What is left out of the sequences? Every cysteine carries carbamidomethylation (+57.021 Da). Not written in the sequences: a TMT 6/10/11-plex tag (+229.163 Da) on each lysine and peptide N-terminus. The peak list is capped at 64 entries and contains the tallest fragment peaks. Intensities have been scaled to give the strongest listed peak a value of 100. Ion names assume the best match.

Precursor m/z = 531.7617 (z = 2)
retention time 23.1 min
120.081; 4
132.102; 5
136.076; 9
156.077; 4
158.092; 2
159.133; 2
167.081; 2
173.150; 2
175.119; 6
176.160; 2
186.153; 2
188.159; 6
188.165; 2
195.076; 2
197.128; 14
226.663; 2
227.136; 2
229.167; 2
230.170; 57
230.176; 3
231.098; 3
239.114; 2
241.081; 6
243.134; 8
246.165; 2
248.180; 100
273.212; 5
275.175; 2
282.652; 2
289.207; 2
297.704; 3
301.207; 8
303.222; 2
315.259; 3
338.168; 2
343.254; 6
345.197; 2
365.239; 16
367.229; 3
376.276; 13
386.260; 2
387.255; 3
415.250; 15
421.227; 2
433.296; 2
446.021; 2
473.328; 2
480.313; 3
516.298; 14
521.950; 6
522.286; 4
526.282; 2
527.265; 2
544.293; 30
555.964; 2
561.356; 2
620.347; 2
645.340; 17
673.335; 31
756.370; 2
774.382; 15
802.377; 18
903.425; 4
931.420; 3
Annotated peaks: y(1) at 132.102, b(1) at 301.207, b(2) at 415.250, b(3) at 544.293, b(4) at 673.335, b(5) at 802.377, b(6) at 931.420, y(2)-H2O at 243.134, b(3)-H2O at 526.282, b(3)-NH3 at 527.265, a(1) at 273.212, a(2) at 387.255, a(3) at 516.298, a(4) at 645.340, a(5) at 774.382, a(6) at 903.425, cleaved tag at 230.170
Rank 1: ANEEEEI, probability 0.98
Mods: only the fixed ones
Precursor mass error: +0.8 ppm
Explained intensity: 47%
Observed mass: 1061.509 Da

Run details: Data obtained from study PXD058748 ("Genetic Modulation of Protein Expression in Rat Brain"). The biological source of the sample is Rattus norvegicus. Conditions of this sample: material: whole brain. Protein digestion was performed with trypsin. Fragmentation by HCD; spectra measured on Orbitrap Fusion.